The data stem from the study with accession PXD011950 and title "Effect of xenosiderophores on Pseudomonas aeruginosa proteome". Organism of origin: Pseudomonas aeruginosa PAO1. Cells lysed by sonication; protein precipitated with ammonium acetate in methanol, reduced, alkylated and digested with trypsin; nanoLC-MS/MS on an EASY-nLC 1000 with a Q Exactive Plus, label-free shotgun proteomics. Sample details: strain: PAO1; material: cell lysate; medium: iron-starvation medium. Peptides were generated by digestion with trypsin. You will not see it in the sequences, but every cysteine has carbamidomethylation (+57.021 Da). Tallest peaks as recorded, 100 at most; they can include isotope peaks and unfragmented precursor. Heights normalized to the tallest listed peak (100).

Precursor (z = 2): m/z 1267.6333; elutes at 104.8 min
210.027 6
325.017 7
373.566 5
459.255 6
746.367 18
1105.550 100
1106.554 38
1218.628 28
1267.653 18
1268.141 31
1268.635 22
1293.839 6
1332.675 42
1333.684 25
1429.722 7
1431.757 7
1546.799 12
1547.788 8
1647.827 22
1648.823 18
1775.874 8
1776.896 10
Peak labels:
  459.255 y5
  746.367 y8
  1105.550 y11
  1218.628 y12
  1332.675 y13
  1431.757 y14
  1546.799 y15
  1647.827 y16
  1775.874 y17
  1429.722 b13
  1106.554 y11 13C
  1333.684 y13 13C
  1648.823 y16 13C
Interpretation: IELSSTQQTDVNLPYVTADASGPK
Posterior probability: 90%
Mods: none
Calculated monoisotopic mass: 2533.2548 Da
Share of listed intensity explained: 74%
Cleavages seen: 9 of 23
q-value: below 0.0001
Protein: Chaperone protein DnaK (dnaK, Q9HV43)
Organism: Pseudomonas aeruginosa
Order taken from the database: I1-Q7, P14-V16, T17-D19, A20-K24